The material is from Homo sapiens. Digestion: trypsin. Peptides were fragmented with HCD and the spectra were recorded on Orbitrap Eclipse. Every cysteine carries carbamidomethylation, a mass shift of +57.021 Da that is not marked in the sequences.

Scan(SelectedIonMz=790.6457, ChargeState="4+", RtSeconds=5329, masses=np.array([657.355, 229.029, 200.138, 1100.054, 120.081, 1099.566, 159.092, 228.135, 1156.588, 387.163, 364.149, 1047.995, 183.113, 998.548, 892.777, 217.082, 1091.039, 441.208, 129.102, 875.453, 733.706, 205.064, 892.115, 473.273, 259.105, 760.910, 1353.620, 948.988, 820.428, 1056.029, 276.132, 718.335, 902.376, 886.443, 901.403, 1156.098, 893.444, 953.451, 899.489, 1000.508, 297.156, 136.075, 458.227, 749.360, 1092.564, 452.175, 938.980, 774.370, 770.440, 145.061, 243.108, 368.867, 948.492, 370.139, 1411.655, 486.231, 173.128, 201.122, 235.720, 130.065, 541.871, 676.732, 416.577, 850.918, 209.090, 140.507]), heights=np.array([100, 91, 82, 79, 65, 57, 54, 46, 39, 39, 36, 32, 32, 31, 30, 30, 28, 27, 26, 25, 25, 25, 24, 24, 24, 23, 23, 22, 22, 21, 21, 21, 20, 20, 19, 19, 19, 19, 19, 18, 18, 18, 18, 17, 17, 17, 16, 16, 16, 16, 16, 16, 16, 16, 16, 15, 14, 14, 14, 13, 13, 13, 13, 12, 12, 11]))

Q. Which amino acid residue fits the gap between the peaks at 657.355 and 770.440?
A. The residue matching the gap of 113.085 is leucine or isoleucine (L/I), residue mass 113.084.

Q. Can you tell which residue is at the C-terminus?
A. It is lysine (K).

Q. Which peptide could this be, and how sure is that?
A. SGNQVSEFISNTFLDKQHEVEIPSPTQK (firm)

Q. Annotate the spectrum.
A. y(4) at 473.27; y(6) at 657.36; y(7) at 770.44; y(8) at 899.49; y(9) at 998.55; y(13)^2+ at 760.91; y(16)^2+ at 948.49; y(18)^2+ at 1056.03; y(19)^2+ at 1099.57; y(20)^2+ at 1156.10; y(23)^3+ at 892.12; b(2) at 145.06; b(3) at 259.11; b(4) at 387.16; b(5) at 486.23; b(13) at 1411.66; y(1)-H2O at 129.10; y(4)-H2O^2+ at 228.14; y(19)-NH3^2+ at 1091.04; b(4)-NH3 at 370.14; int SEF at 364.15; imm(F) at 120.08; y(16)^2+ 13C at 948.99

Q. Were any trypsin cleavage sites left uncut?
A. The missed-cleavage count is 1, with no cut after K16.

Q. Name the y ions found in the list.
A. y4, y6, y7, y8, y9, y13, y16, y18, y19, y20 and y23.